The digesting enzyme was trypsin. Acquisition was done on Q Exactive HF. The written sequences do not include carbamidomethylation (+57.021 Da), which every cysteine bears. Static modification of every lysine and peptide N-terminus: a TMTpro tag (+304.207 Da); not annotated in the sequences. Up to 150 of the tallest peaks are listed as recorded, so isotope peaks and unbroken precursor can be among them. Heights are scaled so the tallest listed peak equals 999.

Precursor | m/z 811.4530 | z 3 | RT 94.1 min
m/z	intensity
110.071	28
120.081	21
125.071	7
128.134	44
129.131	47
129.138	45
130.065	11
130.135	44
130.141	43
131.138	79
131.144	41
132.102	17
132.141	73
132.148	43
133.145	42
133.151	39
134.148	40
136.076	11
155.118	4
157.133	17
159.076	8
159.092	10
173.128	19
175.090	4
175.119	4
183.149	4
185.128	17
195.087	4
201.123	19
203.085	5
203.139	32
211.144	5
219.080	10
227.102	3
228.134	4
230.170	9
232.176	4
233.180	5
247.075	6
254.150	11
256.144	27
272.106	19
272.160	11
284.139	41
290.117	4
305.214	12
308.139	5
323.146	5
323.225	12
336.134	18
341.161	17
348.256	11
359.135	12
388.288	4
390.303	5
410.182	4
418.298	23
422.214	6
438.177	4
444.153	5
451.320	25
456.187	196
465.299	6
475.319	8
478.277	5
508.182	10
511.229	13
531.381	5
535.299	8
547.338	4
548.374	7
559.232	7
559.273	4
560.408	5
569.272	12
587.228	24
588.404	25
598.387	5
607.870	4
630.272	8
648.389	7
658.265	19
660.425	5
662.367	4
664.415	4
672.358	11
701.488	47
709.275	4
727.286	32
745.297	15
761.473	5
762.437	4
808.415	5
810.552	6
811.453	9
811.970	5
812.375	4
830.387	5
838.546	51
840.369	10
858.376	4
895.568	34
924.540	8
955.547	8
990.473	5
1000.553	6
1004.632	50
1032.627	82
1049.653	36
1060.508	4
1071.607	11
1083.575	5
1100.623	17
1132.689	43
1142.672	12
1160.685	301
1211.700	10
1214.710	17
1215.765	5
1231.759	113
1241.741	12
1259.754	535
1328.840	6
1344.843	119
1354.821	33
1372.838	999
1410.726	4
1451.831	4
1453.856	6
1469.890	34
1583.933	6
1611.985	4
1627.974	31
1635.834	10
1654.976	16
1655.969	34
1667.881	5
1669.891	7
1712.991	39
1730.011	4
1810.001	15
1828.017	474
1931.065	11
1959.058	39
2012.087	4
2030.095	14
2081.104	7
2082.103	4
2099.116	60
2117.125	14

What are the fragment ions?
b10+ = 1372.84, b9+ = 1259.75, b14+ = 1828.02, b8+ = 1160.69, internal PWGD = 456.19, a10+ = 1344.84, a9+ = 1231.76, b7+ = 1032.63, reporter ion = 131.14, reporter ion = 132.14, b17-H2O+ = 2099.12, b5+ = 838.55, a7+ = 1004.63, b4+ = 701.49, reporter ion = 129.13, reporter ion = 129.14, reporter ion = 130.14, reporter ion = 128.13, a8+ = 1132.69, reporter ion = 132.15, reporter ion = 130.14, reporter ion = 133.15, internal PW = 284.14, reporter ion = 131.14, reporter ion = 134.15, reporter ion = 133.15, b15+ = 1959.06, b13+ = 1712.99, b6+ = 895.57, b12+ = 1655.97, b11+ = 1469.89, b10-H2O+ = 1354.82, y2+ = 203.14, a12+ = 1627.97, imm(H) = 110.07, internal PW-CO = 256.14, b3+ = 588.40, internal PWGDM = 587.23, b1+ = 418.30, internal MAS-H2O = 272.11, internal SL-CO = 173.13, internal PWGDMA = 658.27, internal SL = 201.12, internal PWG = 341.16, y2-H2O+ = 185.13, b14-H2O+ = 1810.00, b17+ = 2117.13, b16+ = 2030.10, b9-H2O+ = 1241.74, internal WGD = 359.14, b8-H2O+ = 1142.67, whole tag = 305.21, y19+++ = 672.36, internal ASL = 272.16, a15+ = 1931.07, internal ASL-H2O = 254.15, internal DM-CO = 219.08, imm(W) = 159.09, parent+++ = 811.45, internal AS = 159.08, b2+ = 475.32, internal DM = 247.08, a5+ = 810.55, internal GHQV = 422.21, internal HQVI = 478.28, a1+ = 390.30, internal GHQ = 323.15, internal IP = 211.14, internal MA = 203.09, a3+ = 560.41, internal IP-CO = 183.15, internal HG = 195.09, b16-H2O+ = 2012.09, internal MA-CO = 175.09, internal MAS = 290.12, internal QV = 228.13, y10+ = 1060.51

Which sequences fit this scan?
IGLIHGHQVIPWGDMASLAL
Est. probability: 99%